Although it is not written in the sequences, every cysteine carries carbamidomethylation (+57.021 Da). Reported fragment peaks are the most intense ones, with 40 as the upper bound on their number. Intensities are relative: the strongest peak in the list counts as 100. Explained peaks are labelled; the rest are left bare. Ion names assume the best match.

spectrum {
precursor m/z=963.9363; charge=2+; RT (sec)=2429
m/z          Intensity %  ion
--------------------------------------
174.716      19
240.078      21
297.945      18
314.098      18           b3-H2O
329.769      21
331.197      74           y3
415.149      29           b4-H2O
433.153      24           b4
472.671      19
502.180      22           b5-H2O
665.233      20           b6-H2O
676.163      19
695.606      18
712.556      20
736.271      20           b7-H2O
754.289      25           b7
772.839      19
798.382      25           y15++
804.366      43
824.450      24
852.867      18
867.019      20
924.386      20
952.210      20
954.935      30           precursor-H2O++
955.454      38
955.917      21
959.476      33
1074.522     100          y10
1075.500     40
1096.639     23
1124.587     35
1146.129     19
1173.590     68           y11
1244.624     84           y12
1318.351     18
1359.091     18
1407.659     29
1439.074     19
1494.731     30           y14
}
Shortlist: {"DSETSYAVDGLFSSHPSK": "90%"}
Modified residues: none
Error: -3.2 ppm
Intensity explained: 48%
Precursor neutral mass: 1925.858 Da

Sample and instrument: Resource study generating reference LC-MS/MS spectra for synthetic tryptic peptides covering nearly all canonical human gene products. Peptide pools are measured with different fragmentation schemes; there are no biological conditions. Recorded for this sample: run type: standard. Fragmentation = HCD. Source: synthetic peptides.